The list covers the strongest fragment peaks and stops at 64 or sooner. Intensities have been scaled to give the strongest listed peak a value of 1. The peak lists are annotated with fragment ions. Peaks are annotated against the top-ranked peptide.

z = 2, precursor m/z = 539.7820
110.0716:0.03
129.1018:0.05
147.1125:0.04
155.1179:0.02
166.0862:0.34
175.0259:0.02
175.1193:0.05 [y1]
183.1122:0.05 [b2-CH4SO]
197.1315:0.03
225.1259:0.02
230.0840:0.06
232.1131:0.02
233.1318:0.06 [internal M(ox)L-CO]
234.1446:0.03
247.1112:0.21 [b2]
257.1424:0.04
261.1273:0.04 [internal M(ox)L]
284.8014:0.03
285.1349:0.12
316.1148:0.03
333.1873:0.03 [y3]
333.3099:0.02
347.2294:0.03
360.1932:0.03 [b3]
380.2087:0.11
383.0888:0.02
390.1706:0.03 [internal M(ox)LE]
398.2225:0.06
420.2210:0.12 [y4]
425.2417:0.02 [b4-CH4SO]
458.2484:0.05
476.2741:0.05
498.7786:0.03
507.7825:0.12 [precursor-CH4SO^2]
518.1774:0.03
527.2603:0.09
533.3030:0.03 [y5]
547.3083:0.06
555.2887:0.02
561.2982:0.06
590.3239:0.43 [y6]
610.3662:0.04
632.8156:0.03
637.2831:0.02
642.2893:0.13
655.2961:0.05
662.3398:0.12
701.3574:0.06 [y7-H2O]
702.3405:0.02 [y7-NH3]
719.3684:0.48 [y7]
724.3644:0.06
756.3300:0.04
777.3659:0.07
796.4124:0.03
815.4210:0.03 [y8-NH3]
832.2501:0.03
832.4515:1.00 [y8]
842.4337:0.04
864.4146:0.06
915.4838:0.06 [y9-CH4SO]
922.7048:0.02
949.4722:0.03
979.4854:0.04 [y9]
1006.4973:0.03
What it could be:
* VM(ox)LEGISASR | 99%
Chemical formula: C44H79N13O16S | Mass error: +0.6 ppm | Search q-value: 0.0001 | Residues the ladder does not order: A8-S9
Probably mixed in: HFLEDNSDDAELSK (3+), giving y1 = 147.11, y2 = 234.14, b2 = 285.13, y3 = 347.23, y4 = 476.27, b4 = 527.26, y5 = 547.31, b5 = 642.29, b6 = 756.33, y7 = 777.37

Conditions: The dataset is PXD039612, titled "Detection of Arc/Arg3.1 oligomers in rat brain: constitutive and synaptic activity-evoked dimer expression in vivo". The biological material was derived from Rattus norvegicus. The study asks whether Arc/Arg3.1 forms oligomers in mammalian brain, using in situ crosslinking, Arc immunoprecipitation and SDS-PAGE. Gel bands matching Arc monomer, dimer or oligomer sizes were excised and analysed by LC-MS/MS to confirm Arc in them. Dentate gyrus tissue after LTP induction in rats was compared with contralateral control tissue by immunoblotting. The proteins underwent trypsin digestion. These are HCD spectra acquired on Orbitrap Exploris 480.